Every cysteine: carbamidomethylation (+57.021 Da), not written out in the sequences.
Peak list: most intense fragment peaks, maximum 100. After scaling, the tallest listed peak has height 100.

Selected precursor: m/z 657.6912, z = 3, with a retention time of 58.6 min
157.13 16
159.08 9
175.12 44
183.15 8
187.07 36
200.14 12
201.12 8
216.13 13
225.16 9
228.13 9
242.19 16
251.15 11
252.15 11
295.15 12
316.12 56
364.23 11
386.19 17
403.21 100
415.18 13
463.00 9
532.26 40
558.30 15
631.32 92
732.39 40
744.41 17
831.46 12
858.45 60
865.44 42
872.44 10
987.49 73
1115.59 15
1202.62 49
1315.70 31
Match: LKGEEVLSKENIVEPMR
Probability: 99%
Formula: C85H147N23O28S
Monoisotopic mass: 1970.0507 Da
Precursor mass error: +0.6 ppm
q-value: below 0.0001
Precursor neutral mass: 1970.052 Da
Assigned peaks: 175.12 y1, 403.21 y3, 532.26 y4, 631.32 y5, 744.41 y6, 858.45 y7, 987.49 y8, 1115.59 y9, 558.30 y9++, 1202.62 y10, 1315.70 y11, 865.44 y15++, 242.19 b2, 386.19 y3-NH3, 225.16 b2-NH3, 159.08 internal GE-CO, 187.07 internal GE, 200.14 internal NI-CO, 201.12 internal LS, 216.13 internal SK, 228.13 internal NI, 316.12 internal GEE, 415.18 internal GEEV

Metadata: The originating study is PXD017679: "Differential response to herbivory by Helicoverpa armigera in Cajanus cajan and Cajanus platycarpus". The sample analysed here came from Cajanus cajan. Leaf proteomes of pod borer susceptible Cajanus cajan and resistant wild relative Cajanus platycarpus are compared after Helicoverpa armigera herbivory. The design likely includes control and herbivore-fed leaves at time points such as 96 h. Leaf protein extraction, FASP digestion with trypsin, C18 stage-tip cleanup, LC-MS/MS on Q Exactive HF. Experimental condition: material: leaf. Protease: trypsin. Measured on Q Exactive HF.